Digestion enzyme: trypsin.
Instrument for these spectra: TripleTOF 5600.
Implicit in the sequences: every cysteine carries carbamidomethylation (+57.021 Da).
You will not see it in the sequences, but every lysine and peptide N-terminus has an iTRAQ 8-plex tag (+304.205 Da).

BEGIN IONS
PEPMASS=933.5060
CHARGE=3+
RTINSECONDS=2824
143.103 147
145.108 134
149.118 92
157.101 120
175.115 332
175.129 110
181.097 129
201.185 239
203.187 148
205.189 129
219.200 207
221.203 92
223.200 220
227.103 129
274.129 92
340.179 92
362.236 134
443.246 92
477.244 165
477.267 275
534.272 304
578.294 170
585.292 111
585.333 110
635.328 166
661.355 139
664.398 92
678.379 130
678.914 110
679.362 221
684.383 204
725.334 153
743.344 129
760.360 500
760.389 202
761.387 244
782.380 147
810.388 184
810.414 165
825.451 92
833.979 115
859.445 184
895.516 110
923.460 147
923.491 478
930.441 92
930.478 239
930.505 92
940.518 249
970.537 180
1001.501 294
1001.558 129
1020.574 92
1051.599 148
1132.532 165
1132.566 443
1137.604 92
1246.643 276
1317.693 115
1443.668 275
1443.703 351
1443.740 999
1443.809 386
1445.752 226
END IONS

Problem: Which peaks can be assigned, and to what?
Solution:
b1	362.236
b2	477.267
y4	534.272
b4-H2O	661.355
b4	679.362
y6-NH3	743.344
y6	760.360
b5	810.388
b10++	833.979
y7	859.445
b6	923.491
y8	930.478
b13++	970.537
y9	1001.501
y10	1132.566
y13	1443.740

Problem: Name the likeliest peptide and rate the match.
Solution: GDTTMLKPTLMAAVPEIMDR [firm]

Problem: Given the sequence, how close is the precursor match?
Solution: The calculated m/z is 933.5073, so the error is -1.4 ppm.

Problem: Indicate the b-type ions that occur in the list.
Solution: b1, b2, b4, b5, b6, b10 and b13.

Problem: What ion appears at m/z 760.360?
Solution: The peak at m/z 760.360 comes from y6, that is, the last 6 residues (PEIMDR), charge 1+.

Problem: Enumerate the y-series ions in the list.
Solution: y4, y6, y7, y8, y9, y10 and y13.